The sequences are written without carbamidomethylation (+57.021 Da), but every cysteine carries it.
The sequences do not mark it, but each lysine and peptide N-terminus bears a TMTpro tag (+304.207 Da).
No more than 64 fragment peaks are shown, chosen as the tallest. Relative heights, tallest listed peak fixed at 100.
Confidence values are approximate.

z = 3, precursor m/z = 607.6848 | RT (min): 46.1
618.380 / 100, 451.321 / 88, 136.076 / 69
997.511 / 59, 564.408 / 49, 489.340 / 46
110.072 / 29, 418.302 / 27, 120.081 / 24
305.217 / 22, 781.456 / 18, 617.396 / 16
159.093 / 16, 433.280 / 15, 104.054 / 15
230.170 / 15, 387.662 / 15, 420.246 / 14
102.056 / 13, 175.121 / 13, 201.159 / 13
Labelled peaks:
| m/z | ion |
|---|---|
| 451.321 | y1 |
| 564.408 | y2 |
| 418.302 | b1 |
| 489.340 | b2 |
| 618.380 | b3 |
| 781.456 | b4 |
| 997.511 | b6 |
| 102.056 | immonium E |
| 104.054 | immonium M |
| 136.076 | immonium Y |
| 305.217 | cleaved tag |
Sequence: LAEYTDLM[+15.9949]LK, high, 99%
Modifications: oxidation on M8 | Mass error: +4.1 ppm | Source protein: Calbindin (Calb1, P12658) | Residues: 143-152 | Organism: Mus musculus | Order not shown by the fragments: T5-D6, L7-M8

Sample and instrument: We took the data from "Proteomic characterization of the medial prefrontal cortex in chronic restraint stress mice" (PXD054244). Biological source: Mus musculus. Sample details: material: medial prefrontal cortex. The sample was digested using trypsin. Instrument for these spectra: Orbitrap Fusion Lumos.